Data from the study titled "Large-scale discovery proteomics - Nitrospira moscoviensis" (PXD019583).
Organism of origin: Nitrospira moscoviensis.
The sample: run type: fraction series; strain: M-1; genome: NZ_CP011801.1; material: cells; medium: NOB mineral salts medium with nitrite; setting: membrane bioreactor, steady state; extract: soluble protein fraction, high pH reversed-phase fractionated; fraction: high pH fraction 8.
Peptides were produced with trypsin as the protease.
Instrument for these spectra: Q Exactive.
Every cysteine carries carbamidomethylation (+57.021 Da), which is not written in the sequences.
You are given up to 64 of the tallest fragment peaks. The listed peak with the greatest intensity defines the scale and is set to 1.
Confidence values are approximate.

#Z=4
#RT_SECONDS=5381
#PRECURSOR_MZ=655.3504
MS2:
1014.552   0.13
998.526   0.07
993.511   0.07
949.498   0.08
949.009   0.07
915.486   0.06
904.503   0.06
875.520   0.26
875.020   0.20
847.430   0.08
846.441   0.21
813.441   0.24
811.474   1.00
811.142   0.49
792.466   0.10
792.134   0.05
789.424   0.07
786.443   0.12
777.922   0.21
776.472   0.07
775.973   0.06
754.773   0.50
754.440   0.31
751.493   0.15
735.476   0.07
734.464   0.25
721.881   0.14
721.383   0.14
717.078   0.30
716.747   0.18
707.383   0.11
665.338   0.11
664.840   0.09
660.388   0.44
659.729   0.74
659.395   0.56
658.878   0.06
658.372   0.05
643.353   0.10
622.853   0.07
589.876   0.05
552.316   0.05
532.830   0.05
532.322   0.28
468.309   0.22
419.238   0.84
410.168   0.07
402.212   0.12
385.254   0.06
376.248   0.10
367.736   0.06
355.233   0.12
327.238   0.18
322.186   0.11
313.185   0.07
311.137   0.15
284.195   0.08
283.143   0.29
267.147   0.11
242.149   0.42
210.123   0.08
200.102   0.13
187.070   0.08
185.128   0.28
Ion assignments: 419.238 y(3) | 283.143 a(2) | 532.322 y(4) | 813.441 b(14)^2 | 846.441 y(7) | 777.922 b(13)^2 | 311.137 b(2) | 721.881 b(12)^2 13C | 721.383 b(12)^2 | 402.212 y(3)-NH3 | 322.186 y(2) | 665.338 b(11)^2 13C | 643.353 y(5)-NH3 | 664.840 b(11)^2 | 210.123 y(3)^2 | 789.424 y(6) | 949.009 y(16)^2 | 993.511 y(8) | 313.185 int(AQL) | 915.486 b(16)^2
Plausible peptides:
- FYAQLVHDRPTILAFGEQLPFR - very strong, 99%
Mods: none
Error: -3.1 ppm
Share of listed intensity explained: 29%
Backbone bonds with an ion: 11 of 21
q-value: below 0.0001
Residues whose order the peaks leave open: F1-Y2, A3-V6, H7-T11, E17-Q18, F21-R22